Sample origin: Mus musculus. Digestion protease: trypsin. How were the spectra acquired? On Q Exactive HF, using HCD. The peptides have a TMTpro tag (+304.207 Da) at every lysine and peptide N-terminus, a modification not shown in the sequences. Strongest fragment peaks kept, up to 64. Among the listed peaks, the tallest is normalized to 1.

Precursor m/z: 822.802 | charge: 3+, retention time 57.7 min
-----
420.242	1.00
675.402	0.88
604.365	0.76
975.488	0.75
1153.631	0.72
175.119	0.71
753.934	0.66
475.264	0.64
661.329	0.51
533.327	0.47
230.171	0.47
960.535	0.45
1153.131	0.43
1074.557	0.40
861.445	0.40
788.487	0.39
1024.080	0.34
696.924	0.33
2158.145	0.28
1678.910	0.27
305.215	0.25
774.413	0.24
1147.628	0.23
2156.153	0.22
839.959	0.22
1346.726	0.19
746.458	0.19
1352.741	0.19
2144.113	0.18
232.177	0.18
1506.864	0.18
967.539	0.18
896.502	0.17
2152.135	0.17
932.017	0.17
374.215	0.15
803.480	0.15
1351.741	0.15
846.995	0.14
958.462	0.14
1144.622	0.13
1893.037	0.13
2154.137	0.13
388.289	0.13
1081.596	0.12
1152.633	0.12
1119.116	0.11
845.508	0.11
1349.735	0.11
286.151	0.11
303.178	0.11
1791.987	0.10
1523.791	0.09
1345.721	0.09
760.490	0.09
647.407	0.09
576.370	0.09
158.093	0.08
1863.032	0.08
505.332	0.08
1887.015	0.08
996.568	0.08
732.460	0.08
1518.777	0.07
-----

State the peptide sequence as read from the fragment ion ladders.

The 3+ precursor ion, m/z 822.802, has neutral mass 2465.384 Da.

y series, read from the C-terminus, starting from water plus a proton (19.018):
y1 175.119: +156.101 = R
y2 303.178: +128.059 = Q
y3 374.215: +71.037 = A
y4 475.264: +101.049 = T
y(n) 661.329: +186.065 = a gap consistent with W, or A + D, or E + G
y(n) 774.413: +113.084 = L/I
y(n) 861.445: +87.032 = S
y(n) 975.488: +114.043 = N
y(n) 1074.557: +99.069 = V
y(n) 1506.864: +432.307 = K(+304.21)
y(n) 1678.910: +172.046 = a gap consistent with D + G
y(n) 1791.987: +113.077 = L/I
y(n) 1863.032: +71.045 = A
From the last y ion to the intact peptide (MH+): 603.36 = a gap consistent with L/I + W, after taking off the terminal +304.21

The b ladder begins at 1.007 (a proton) and is read from the N-terminus:
b1 420.242: +419.235 = D with the terminal +304.21
b2 533.327: +113.085 = L/I
b3 604.365: +71.038 = A
b4 675.402: +71.037 = A
b5 788.487: +113.085 = L/I
b6 845.508: +57.021 = G
b7 960.535: +115.027 = D

From these steps alone: DLAALGDKVNSL(186.065 Da)TAQR. Read L as L or I.

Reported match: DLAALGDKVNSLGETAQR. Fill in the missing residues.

The gap of 186.065 is GE, calculated 186.064.
Whole peptide: calculated 2465.373 Da, measured 2465.384.

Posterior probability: 0.99
Explained peaks: 158.093 -> y1-17; 175.119 -> y1; 286.151 -> y2-17; 303.178 -> y2; 305.215 -> intact tag; 374.215 -> y3; 420.242 -> b1; 475.264 -> y4; 505.332 -> a2; 533.327 -> b2; 576.370 -> a3; 604.365 -> b3; 647.407 -> a4; 661.329 -> y6; 675.402 -> b4; 696.924 -> b8^2; 746.458 -> b9^2; 753.934 -> y11^2; 760.490 -> a5; 774.413 -> y7; 788.487 -> b5; 803.480 -> b10^2; 839.959 -> y13^2; 845.508 -> b6; 846.995 -> b11^2; 861.445 -> y8; 896.502 -> y14^2; 932.017 -> y15^2; 958.462 -> y9-17; 960.535 -> b7; 967.539 -> y16^2; 975.488 -> y9; 996.568 -> b14^2; 1024.080 -> y17^2; 1074.557 -> y10; 1506.864 -> y11; 1678.910 -> y13; 1791.987 -> y14; 1863.032 -> y15